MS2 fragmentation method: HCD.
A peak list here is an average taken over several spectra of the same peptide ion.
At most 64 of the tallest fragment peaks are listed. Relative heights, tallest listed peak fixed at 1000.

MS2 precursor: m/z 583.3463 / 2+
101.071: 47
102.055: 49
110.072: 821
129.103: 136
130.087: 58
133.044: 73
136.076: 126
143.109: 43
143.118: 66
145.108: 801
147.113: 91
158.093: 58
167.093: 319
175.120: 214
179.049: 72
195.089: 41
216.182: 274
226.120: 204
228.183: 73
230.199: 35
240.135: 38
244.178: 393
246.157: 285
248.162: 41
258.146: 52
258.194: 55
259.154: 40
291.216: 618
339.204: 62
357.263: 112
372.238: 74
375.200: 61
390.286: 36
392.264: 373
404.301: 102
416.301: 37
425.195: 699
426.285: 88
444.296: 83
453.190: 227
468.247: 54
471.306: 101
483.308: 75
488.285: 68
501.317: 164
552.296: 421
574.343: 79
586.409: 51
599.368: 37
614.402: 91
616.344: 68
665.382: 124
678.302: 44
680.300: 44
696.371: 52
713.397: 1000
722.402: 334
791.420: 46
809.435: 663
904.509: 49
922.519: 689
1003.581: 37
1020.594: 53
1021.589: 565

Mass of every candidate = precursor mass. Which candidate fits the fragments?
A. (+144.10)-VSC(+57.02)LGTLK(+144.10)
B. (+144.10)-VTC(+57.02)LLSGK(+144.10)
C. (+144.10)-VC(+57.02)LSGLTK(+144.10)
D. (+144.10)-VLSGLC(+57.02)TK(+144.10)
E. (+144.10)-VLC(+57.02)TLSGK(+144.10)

D fits best. Matches (b and y ions) = 4 for A, 3 for B, 4 for C, 12 for D and 5 for E.

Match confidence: 99%
Explained peaks: 145.108 (whole tag) | 922.519 (y7) | 809.435 (y6) | 291.216 (y1) | 552.296 (y3) | 244.178 (b1) | 392.264 (y2) | 722.402 (y5) | 216.182 (a1) | 501.317 (b4) | 665.382 (y4) | 357.263 (b2) | 614.402 (b5) | 426.285 (b3-H2O) | 444.296 (b3) | 574.343 (parent-H2O++) | 483.308 (b4-H2O) | 133.044 (imm(C(cam))) | 258.146 (LSG internal) | 586.409 (a5) | 904.509 (y7-H2O) | 791.420 (y6-H2O) | 240.135 (LSG-H2O internal) | 416.301 (a3)